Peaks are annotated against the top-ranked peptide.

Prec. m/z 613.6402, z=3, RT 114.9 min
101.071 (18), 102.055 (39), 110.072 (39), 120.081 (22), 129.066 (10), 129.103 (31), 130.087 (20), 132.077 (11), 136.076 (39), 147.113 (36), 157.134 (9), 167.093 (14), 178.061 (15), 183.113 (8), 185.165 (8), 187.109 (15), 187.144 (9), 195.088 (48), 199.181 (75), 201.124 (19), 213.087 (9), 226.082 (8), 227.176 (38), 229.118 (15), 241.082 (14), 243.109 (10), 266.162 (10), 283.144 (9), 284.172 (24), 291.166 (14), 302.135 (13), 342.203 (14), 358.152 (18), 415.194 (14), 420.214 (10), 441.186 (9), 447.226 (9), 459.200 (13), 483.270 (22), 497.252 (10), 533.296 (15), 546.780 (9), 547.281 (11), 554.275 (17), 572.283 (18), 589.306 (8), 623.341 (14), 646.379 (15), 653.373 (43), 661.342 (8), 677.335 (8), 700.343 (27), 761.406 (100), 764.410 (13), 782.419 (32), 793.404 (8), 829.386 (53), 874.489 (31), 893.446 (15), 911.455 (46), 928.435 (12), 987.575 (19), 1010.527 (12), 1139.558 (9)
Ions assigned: 101.071 = immonium Q | 102.055 = immonium E | 110.072 = immonium H | 129.103 = y1-H2O | 130.087 = y1-NH3 | 136.076 = immonium Y | 147.113 = y1 | 167.093 = a2 | 195.088 = b2 | 201.124 = int. EV-CO | 229.118 = int. EV | 266.162 = y2-H2O | 284.172 = y2 | 358.152 = b3 | 415.194 = b7^2+ | 441.186 = b4-H2O | 447.226 = y8-H2O^2+ | 459.200 = b4 | 483.270 = y4 | 497.252 = y9-NH3^2+ | 554.275 = b5-H2O | 572.283 = b5 | 653.373 = y6 | 700.343 = b6 | 764.410 = y7-H2O | 782.419 = y7 | 829.386 = b7 | 893.446 = y8-H2O | 911.455 = y8 | 1010.527 = y9
Potential peptides: {"GHYTLQEVEEGLAQHK": 0.99}
PTMs: none
Mass error: +1.6 ppm
Source protein: Alanine--glyoxylate aminotransferase (AGXT, P21549)
Residues: 132-147
Observed mass: 1837.899 Da

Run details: The specimen is from Homo sapiens. Fragmentation: HCD.